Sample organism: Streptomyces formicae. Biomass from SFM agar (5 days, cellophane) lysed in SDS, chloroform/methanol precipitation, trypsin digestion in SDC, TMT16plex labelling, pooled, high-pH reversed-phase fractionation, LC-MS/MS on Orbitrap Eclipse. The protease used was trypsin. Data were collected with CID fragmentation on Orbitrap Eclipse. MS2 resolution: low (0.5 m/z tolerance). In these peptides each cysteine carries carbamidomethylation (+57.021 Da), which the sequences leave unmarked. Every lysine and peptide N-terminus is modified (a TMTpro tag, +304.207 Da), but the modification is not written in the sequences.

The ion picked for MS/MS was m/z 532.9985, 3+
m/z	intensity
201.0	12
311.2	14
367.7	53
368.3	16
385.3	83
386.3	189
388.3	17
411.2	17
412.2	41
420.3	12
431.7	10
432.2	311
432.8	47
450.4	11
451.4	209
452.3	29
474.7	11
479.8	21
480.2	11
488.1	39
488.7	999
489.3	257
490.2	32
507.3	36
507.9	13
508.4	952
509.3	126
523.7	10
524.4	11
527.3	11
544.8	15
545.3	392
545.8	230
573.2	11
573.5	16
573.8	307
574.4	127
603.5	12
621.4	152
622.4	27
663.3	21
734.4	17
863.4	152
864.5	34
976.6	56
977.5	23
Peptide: ASTVAELIGK
Certainty: very high, 99%
Mods: only the fixed ones
Explained intensity: 73%
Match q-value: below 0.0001
Protein: Transcriptional regulator, AsnC family (KY5_5740c, A0A291QGR5)
Position in protein: 15-24
Species: Streptomyces formicae
Observed mass: 1595.974 Da
Fragment assignments: b7²⁺ (488.7); y2 (508.4); b8²⁺ (545.3); b6²⁺ or y5²⁺ (432.2); b9²⁺ (573.8); y1 (451.4); b6 (863.4); y3 (621.4); y2 isotope (509.3); b7 (976.6); b6 isotope (864.5); y1 isotope (452.3); y3 isotope (622.4); b7 isotope (977.5); b7-H2O²⁺ (479.8); b4 (663.3)